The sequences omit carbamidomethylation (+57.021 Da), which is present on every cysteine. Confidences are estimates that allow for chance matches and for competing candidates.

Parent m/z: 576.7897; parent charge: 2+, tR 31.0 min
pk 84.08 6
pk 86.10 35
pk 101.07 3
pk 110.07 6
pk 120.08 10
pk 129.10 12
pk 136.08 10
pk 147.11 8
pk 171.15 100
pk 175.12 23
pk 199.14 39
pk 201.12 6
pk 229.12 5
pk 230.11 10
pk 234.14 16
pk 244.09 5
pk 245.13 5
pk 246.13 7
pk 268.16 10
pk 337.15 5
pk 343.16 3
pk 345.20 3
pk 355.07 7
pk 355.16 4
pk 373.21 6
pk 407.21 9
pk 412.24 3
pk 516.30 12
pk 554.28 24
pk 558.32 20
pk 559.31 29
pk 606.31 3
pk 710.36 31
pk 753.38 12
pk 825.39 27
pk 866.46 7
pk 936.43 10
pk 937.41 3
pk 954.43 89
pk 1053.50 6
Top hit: VVEDGVFTMR (confident)
Calculated mass: 1151.5645 Da
Error: +0.3 ppm
Matched intensity: 61%
Bond coverage: 7 of 9
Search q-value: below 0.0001
Protein: Kelch domain-containing protein 4 (NEZAVI_LOCUS6421, A0A9P0H6I4)
Species: Nezara viridula
Order not fixed by the main ion series: G5-V6, T8-M9
Interpreted peaks: imm. F = 120.08; a2 = 171.15; y1 = 175.12; b2 = 199.14; internal VE-CO = 201.12; internal VE = 229.12; y3 = 407.21; y4 = 554.28; y6 = 710.36; y7 = 825.39; y8-H2O = 936.43; y8-NH3 = 937.41; y8 = 954.43; y9 = 1053.50

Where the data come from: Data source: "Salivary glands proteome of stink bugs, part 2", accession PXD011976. The sample analysed here came from Nezara viridula. The sample: material: salivary glands; sex and stage: mature female; extract: soluble protein extract, trypsin digest. Proteolytic enzyme: trypsin. Recorded on Q Exactive Plus.